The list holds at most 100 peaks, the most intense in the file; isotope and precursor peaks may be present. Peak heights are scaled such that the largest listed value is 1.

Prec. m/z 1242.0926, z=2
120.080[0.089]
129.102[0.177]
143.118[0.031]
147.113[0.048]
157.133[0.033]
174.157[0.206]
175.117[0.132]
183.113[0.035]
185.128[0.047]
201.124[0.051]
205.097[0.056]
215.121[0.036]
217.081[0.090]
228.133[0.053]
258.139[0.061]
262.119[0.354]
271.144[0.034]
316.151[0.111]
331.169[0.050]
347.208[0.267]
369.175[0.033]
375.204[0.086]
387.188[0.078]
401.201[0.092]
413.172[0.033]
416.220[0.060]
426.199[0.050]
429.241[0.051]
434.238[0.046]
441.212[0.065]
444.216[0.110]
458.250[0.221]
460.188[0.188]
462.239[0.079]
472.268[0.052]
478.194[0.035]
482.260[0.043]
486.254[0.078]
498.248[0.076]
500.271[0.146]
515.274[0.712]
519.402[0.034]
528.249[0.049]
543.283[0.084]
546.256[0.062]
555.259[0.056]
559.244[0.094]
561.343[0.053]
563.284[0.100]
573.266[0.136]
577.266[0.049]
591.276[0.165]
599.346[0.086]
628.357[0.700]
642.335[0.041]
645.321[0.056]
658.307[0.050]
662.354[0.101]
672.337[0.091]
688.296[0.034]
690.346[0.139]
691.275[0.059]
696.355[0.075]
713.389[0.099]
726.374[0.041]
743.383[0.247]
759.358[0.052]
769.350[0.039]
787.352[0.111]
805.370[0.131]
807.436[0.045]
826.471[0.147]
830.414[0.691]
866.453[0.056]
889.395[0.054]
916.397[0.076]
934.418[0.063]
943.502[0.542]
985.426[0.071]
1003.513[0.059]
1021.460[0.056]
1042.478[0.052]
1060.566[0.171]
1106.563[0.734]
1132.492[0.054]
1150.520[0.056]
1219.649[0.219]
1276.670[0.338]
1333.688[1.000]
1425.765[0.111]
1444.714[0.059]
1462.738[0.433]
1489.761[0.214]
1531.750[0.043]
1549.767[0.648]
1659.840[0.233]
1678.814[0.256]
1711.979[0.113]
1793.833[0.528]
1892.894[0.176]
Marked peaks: 175.117 y1, 458.250 y3, 515.274 y4, 628.357 y5, 743.383 y6, 830.414 y7, 943.502 y8, 1106.563 y9, 1219.649 y10, 1276.670 y11, 1333.688 y12, 1462.738 y13, 1549.767 y14, 1678.814 y15, 1793.833 y16, 1892.894 y17, 205.097 b2, 262.119 b3, 375.204 b4, 462.239 b5, 591.276 b6, 690.346 b7, 805.370 b8, 934.418 b9, 1021.460 b10, 498.248 y4-NH3, 1444.714 y13-H2O, 1531.750 y14-H2O, 573.266 b6-H2O, 672.337 b7-H2O, 787.352 b8-H2O, 916.397 b9-H2O, 1132.492 b11-H2O, 347.208 a4, 434.238 a5, 563.284 a6, 662.354 a7, 183.113 internal LS-H2O, 201.124 internal LS, 217.081 internal SE, 228.133 internal GGL, 316.151 internal SEV, 387.188 internal GLSE, 120.080 imm. F
Best match: FGGLSEVDESEGGLYLSDIGPWR 99%
PTMs: none
Monoisotopic mass: 2482.1652 Da
Precursor error: +2.2 ppm
Explained intensity: 71%
Backbone bonds with an ion: 20 of 22
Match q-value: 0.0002
Measured neutral mass: 2482.171 Da

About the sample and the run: Peptides were generated by digestion with trypsin.